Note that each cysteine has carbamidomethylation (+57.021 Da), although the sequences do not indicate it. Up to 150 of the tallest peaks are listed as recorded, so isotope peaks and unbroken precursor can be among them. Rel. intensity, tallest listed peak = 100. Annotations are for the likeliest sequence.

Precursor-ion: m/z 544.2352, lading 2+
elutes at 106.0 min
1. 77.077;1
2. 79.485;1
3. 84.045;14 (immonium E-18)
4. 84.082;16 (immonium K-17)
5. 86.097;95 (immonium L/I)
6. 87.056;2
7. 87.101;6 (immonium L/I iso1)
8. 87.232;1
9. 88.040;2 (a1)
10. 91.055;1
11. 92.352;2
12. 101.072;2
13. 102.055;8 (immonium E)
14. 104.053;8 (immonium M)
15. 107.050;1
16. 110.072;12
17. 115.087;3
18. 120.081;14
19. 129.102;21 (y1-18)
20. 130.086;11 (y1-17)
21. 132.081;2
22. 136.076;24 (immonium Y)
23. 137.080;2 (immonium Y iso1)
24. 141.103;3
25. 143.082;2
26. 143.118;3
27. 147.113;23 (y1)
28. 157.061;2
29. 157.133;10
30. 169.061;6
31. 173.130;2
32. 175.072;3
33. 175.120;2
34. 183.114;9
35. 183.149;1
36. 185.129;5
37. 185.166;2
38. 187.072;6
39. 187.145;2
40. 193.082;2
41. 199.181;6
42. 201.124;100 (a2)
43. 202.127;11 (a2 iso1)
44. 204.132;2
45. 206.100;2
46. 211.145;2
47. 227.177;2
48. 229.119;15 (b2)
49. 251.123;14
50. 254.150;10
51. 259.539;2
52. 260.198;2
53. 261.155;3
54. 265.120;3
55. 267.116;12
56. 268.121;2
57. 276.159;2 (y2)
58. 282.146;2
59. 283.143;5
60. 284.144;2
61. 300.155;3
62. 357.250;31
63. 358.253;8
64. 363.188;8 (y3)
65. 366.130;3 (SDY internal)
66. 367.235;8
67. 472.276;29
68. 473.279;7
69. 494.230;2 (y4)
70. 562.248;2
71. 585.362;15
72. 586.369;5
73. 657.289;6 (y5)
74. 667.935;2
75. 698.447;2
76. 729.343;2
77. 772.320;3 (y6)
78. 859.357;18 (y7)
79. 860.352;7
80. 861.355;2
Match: DLSDYMSEK, 99%
Mods: none
Elemental formula: C45H70N10O19S
Precursor mass error: +1.8 ppm
Cleavages seen: 7 of 8
Protein's organism: Helicobacter pylori
Neutral mass: 1086.456 Da
Residues the ladder does not order: D1-L2

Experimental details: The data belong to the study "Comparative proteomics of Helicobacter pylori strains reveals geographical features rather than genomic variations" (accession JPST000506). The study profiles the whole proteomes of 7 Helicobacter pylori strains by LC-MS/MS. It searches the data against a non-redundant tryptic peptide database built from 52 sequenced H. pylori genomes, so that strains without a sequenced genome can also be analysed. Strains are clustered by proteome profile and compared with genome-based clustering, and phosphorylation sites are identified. Recorded for this sample: organism: Helicobacter pylori. Protein cleavage by trypsin.